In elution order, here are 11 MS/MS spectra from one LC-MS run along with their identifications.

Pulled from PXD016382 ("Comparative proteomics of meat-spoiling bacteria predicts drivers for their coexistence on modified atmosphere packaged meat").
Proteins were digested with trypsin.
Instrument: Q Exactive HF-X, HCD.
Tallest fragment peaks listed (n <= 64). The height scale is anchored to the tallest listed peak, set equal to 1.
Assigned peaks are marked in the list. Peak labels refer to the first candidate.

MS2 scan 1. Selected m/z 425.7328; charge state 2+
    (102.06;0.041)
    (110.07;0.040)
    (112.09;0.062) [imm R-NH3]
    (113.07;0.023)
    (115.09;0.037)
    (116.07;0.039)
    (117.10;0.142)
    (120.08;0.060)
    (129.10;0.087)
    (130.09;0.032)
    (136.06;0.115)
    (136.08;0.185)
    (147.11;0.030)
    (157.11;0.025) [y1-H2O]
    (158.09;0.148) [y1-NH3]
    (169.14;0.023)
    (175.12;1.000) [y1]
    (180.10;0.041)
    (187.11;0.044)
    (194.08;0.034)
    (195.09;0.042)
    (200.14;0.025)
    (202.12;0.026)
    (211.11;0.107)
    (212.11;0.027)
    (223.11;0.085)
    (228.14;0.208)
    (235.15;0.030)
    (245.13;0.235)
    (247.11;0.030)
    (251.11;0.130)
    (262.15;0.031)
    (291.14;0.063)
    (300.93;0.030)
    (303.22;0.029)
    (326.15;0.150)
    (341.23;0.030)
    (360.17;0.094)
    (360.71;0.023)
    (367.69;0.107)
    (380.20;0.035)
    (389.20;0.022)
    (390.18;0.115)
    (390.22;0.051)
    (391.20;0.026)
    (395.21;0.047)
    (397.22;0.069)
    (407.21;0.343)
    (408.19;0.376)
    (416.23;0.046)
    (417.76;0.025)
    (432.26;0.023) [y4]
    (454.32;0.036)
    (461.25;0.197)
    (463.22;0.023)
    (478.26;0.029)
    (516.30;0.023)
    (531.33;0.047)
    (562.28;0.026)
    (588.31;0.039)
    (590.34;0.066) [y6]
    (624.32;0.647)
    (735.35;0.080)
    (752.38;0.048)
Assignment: LM(+15.99)GTISGR
ID confidence: 0.85
Lower-ranked matches: none of these - 0.15
PTMs: oxidation on M2
Calculated monoisotopic mass: 849.4378 Da
Protein match: DUF1810 family protein (KII88_08590, A0AB35G1K8)
Protein's organism: Leuconostoc gelidum

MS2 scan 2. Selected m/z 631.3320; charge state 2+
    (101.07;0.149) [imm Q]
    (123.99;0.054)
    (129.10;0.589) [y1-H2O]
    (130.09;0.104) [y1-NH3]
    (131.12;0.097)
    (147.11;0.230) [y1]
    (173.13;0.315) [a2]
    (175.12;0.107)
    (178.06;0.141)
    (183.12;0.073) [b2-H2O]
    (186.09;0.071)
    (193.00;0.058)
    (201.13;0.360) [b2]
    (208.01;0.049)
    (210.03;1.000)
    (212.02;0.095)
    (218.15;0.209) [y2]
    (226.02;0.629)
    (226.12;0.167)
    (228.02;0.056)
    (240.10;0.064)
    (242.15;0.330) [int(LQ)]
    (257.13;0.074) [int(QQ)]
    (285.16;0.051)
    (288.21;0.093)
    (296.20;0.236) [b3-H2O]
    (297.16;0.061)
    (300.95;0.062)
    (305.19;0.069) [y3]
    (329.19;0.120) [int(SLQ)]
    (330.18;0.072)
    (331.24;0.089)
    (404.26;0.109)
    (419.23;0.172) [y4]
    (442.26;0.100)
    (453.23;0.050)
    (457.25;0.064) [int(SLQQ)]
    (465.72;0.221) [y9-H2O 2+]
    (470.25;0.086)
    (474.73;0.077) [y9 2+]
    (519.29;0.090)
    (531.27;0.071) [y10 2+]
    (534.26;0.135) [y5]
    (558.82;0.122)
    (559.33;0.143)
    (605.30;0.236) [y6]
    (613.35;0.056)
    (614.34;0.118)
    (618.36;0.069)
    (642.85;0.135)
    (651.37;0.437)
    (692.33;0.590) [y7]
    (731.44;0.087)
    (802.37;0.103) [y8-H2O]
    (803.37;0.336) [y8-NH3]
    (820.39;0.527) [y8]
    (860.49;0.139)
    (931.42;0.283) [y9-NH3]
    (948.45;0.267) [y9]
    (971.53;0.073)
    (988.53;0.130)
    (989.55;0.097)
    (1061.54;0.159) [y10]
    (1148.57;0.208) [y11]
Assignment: ISLQQSADNSAK
ID confidence: 0.99
PTMs: none
Calculated monoisotopic mass: 1260.6310 Da
Protein match: Ribosome assembly RNA-binding protein YhbY (yhbY, A0AB35FXC1)
Protein's organism: Leuconostoc gelidum

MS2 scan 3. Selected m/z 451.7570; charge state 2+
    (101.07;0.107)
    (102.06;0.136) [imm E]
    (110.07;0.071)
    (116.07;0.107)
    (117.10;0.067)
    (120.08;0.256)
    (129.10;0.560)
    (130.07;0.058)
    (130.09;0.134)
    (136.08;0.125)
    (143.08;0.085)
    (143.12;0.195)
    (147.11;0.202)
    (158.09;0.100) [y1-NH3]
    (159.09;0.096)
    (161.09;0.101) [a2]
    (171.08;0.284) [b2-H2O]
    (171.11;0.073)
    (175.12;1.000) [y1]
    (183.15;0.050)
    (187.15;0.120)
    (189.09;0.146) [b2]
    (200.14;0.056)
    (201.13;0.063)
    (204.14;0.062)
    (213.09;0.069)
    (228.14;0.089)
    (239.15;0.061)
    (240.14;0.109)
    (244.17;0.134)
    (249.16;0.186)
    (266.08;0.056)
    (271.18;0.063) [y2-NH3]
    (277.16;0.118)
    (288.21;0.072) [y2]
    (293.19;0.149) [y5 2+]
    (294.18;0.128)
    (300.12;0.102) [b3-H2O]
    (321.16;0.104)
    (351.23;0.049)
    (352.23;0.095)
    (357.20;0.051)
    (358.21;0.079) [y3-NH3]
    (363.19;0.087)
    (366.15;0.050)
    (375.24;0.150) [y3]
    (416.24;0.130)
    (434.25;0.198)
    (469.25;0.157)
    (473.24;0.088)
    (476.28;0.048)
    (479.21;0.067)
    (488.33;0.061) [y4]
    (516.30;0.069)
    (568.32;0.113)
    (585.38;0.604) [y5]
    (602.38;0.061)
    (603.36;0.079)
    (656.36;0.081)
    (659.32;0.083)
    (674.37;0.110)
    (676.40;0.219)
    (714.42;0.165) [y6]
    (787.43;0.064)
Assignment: STEPISIR
ID confidence: 0.99
PTMs: none
Calculated monoisotopic mass: 901.4869 Da

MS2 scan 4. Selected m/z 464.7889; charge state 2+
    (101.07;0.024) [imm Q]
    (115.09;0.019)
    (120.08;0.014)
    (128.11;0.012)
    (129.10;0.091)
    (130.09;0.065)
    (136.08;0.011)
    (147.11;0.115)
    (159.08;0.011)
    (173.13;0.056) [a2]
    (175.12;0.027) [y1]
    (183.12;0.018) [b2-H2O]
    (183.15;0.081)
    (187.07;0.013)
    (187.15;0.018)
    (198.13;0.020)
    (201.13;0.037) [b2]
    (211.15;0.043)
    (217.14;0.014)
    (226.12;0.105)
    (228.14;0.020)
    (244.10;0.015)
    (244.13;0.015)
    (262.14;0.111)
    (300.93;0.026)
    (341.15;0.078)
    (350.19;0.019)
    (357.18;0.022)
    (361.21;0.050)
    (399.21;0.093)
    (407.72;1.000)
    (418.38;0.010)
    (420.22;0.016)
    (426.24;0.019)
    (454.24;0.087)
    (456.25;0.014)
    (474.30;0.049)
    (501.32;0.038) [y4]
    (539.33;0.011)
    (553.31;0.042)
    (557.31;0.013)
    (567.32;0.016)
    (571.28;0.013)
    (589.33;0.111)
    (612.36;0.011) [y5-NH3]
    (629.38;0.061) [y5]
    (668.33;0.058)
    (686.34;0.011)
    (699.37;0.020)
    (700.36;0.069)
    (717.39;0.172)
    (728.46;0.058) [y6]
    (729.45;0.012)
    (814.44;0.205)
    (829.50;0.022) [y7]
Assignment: VTVQVQVR
ID confidence: 0.90
PTMs: none
Calculated monoisotopic mass: 927.5502 Da

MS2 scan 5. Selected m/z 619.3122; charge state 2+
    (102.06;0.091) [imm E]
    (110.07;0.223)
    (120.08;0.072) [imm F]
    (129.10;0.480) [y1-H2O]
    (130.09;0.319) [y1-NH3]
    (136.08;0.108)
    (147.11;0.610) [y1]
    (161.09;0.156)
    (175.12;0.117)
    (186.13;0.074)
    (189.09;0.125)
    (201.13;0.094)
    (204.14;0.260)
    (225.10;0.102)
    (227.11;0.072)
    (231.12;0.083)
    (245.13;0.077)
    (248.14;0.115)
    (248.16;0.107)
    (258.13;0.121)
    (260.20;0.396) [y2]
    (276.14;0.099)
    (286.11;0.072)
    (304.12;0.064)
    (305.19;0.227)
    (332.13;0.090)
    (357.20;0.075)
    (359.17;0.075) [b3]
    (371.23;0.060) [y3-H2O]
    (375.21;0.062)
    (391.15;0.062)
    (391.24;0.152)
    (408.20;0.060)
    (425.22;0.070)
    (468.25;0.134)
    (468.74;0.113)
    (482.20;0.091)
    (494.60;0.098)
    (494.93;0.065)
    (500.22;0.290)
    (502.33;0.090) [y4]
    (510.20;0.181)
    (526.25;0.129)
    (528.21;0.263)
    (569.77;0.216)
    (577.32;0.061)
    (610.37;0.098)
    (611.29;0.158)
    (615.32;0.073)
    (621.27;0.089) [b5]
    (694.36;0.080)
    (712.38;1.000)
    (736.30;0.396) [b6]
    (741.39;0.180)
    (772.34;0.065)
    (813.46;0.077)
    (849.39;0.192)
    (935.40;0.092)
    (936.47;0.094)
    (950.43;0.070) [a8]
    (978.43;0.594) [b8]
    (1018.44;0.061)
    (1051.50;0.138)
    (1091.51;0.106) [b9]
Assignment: RSDFDDIEIK
ID confidence: 0.99
PTMs: none
Calculated monoisotopic mass: 1236.5986 Da

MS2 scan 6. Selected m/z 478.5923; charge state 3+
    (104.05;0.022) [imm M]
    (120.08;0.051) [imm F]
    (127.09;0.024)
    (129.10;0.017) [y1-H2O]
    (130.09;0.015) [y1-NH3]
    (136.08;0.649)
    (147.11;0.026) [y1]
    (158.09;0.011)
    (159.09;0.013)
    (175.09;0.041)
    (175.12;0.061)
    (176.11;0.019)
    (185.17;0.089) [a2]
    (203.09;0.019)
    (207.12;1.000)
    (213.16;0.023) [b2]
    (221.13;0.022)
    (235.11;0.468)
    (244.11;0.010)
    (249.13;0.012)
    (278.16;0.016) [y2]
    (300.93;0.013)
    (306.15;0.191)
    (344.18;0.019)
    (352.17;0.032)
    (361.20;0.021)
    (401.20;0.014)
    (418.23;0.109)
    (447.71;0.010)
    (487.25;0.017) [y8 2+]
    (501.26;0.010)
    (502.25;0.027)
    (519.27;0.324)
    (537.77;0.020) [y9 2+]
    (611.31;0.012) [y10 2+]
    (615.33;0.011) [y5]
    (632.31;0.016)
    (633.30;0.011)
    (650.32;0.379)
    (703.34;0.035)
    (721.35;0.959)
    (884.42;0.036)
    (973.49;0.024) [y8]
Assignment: LVFTTEQHSIMK
ID confidence: 0.90
PTMs: none
Calculated monoisotopic mass: 1432.7384 Da
Protein match: MFS transporter (KIJ07_04690, A0ABS7V2V4)
Protein's organism: Leuconostoc gelidum
Likely co-fragmented peptide: AYAMTGWR, 2+, precursor 478.23. Ions: y1 175.12, b2 235.11, b3 306.15, y2 361.20, y3 418.23, y4 519.27, y5 650.32, y6 721.35, y7 884.42

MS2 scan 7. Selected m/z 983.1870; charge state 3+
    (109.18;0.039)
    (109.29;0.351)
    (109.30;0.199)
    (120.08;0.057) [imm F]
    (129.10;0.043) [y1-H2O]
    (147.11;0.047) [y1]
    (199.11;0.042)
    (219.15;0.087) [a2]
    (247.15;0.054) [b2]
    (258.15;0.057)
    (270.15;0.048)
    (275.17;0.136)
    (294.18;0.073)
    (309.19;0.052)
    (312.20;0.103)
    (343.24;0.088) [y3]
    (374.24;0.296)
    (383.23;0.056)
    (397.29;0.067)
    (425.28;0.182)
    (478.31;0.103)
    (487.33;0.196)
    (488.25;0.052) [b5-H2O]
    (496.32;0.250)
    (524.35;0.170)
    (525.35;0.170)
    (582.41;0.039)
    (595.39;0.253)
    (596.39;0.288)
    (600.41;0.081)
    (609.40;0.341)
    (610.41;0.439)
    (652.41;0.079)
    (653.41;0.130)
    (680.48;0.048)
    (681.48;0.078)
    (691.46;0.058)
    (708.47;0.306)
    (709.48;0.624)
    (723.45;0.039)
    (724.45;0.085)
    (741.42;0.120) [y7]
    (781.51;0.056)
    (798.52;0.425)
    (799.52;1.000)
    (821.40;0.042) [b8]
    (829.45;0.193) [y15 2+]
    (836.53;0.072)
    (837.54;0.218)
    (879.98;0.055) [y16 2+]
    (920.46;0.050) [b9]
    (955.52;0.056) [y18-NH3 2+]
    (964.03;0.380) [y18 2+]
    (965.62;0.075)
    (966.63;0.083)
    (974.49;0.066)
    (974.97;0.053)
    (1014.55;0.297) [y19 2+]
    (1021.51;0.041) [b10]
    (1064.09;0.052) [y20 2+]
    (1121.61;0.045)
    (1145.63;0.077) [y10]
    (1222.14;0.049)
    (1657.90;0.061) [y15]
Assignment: VFGTTSNNVTPATPNTSIFEKPATEPVK
ID confidence: 0.90
PTMs: none
Calculated monoisotopic mass: 2946.4975 Da

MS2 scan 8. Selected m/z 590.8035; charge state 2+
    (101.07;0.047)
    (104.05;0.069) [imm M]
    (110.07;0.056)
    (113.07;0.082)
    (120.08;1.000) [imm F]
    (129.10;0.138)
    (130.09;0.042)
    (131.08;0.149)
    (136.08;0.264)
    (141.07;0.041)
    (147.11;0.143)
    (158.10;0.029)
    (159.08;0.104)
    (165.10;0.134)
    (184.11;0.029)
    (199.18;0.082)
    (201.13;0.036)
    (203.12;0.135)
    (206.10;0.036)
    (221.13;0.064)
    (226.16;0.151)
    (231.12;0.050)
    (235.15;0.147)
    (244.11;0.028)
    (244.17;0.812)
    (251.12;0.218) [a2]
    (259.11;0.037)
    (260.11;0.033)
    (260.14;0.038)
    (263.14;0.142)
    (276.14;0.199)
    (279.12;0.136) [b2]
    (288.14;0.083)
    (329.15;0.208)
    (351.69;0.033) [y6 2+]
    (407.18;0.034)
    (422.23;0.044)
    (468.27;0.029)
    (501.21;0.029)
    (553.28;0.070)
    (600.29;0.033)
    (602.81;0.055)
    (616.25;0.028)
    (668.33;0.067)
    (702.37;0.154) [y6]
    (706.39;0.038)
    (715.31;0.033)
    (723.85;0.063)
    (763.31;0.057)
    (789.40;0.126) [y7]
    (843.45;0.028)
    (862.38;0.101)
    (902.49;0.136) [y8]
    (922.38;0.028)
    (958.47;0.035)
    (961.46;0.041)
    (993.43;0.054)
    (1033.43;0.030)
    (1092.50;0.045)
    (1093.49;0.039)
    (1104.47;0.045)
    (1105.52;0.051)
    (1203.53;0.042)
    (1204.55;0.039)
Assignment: MFLSPEVAMR
ID confidence: 0.90
PTMs: none
Calculated monoisotopic mass: 1179.5780 Da

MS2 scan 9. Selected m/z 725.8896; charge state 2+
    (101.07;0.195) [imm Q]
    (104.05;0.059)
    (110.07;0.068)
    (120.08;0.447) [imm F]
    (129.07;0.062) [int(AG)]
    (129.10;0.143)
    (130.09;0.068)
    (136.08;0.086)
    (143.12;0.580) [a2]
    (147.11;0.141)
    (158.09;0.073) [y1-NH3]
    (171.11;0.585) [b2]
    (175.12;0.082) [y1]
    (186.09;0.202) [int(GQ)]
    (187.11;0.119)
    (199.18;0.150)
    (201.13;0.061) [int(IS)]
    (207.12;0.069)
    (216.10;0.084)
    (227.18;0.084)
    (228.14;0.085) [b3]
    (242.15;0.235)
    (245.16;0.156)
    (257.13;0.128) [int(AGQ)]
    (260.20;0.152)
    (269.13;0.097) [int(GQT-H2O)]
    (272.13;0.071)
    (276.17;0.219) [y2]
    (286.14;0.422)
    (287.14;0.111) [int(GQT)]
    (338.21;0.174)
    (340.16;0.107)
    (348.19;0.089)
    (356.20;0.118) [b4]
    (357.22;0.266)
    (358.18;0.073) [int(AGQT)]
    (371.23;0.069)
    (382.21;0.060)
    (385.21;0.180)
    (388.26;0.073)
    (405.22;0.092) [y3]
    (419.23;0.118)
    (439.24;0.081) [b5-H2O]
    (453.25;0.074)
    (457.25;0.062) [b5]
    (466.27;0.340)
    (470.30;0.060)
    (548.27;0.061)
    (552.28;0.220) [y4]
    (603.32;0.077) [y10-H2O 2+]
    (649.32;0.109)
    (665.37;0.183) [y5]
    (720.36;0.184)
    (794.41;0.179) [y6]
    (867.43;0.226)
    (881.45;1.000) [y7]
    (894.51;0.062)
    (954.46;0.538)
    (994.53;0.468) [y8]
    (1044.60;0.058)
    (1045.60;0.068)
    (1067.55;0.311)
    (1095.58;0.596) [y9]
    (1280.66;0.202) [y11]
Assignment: VAGQTISEIFETR
ID confidence: 0.99
PTMs: none
Calculated monoisotopic mass: 1449.7464 Da

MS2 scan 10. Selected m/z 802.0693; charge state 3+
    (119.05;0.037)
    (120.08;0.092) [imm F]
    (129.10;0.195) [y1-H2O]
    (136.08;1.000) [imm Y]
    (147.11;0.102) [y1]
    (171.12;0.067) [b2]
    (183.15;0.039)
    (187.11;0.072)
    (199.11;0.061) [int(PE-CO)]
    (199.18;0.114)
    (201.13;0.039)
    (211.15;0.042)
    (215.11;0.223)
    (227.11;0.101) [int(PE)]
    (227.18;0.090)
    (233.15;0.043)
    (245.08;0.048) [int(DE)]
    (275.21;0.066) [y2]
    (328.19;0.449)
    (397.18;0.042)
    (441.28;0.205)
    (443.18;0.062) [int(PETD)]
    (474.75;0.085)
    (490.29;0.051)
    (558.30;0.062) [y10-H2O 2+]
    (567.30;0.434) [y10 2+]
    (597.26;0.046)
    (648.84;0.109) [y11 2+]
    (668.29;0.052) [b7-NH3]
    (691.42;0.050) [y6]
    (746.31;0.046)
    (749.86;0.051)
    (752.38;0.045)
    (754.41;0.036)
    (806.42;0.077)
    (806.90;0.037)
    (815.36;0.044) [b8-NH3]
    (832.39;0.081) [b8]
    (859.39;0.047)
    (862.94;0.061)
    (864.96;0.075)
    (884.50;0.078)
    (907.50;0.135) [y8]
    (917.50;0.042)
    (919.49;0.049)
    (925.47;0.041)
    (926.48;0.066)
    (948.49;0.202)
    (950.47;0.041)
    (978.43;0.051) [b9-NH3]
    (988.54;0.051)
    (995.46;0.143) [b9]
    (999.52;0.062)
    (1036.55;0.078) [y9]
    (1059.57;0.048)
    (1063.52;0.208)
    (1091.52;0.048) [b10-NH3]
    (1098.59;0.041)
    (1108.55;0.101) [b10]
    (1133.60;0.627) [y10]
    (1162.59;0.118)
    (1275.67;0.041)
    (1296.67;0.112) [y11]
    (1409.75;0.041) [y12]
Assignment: LGVGNDEFYLYPETDMTAIKK
ID confidence: 0.90
PTMs: none
Calculated monoisotopic mass: 2403.1668 Da
Likely co-fragmented peptide: DVLLVDPM(+15.99)LATGGSAK, 2+, precursor 801.93. Ions: b2 215.11, b3 328.19, b4 441.28, y10 948.49, y11 1063.52, y12 1162.59

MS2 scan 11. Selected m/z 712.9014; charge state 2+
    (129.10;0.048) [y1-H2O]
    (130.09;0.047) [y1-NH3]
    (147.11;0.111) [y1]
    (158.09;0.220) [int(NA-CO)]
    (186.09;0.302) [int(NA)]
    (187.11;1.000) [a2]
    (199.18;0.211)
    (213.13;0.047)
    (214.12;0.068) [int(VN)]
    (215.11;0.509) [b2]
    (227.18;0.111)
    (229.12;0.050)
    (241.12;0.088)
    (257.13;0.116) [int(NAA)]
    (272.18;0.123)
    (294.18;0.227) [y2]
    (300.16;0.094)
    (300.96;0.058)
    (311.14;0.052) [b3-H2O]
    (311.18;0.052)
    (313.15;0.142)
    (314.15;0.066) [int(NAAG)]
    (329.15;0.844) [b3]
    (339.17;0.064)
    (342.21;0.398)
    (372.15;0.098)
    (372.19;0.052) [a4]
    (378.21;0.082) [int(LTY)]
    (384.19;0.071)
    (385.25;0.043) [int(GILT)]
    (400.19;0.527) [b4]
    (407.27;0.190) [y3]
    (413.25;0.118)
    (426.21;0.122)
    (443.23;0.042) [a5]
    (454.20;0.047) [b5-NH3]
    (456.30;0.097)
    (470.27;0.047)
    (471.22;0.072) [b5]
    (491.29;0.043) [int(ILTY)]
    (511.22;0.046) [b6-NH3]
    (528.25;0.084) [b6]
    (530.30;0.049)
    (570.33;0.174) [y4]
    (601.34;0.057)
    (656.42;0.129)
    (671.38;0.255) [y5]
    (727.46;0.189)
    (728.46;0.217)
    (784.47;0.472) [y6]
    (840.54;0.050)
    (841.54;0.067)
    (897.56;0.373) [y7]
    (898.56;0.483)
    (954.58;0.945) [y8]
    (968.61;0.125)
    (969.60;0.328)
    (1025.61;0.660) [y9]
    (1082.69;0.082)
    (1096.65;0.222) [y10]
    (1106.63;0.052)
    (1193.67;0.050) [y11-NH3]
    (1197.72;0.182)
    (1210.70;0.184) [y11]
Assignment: DVNAAGILTYLFK
ID confidence: 0.99
PTMs: none
Calculated monoisotopic mass: 1423.7711 Da
Likely co-fragmented peptide: LLDLAGLASILAPR, 2+, precursor 711.95. Ions: b2 227.18, y2 272.18, b3 342.21, y4 456.30, y6 656.42, y7 727.46, y8 840.54, y10 968.61